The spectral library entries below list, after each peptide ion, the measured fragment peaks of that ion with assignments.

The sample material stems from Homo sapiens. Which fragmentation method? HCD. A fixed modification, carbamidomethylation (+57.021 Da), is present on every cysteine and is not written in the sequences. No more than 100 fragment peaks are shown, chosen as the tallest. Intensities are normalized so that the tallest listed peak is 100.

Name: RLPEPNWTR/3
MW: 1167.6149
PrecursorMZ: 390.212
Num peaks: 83
110.071 2
112.087 2 immonium R-NH3
120.081 12
129.102 5
130.065 6
130.086 1
133.086 2
136.075 2
147.113 3
149.023 100
157.108 5 y1-H2O
158.092 1 y1-NH3
159.078 1
159.091 7 immonium W
167.034 21
170.128 5
175.119 11 y1
184.126 12 b3++
186.087 1
187.107 4
199.107 2
201.123 10
212.102 6 internal-PN
213.112 2
223.112 3 y3-NH3++
225.171 2
227.100 1
234.166 1
239.641 4 b4-H2O++
242.198 9 a2
245.125 1
248.646 1 b4++
257.100 1
260.196 1
270.163 2
270.192 60 b2
276.166 15 y2
283.115 2
284.009 10
285.131 4
313.023 9
328.659 2 y5-NH3++
337.173 10 y5++
338.181 2
355.136 1
357.217 1
373.190 1
378.533 2
378.867 2
384.535 1 precursor-NH3+++
384.868 5
387.288 1
421.171 2
432.699 1
453.759 6
462.245 25 y3
468.292 15 a4
472.284 1
476.279 2
477.289 2
480.247 2
488.312 1
496.287 37 b4
503.267 2
518.283 2
518.784 2
530.330 1
551.278 5
559.260 9 y4-NH3
576.289 19 y4
587.258 2
588.380 2
593.343 1 b5
611.385 2
619.364 1
656.312 7 y5-NH3
663.855 1
673.339 20 y5
678.321 1
689.366 2 b6-H2O
690.363 2
707.382 5 b6
767.348 6
Conf.: confident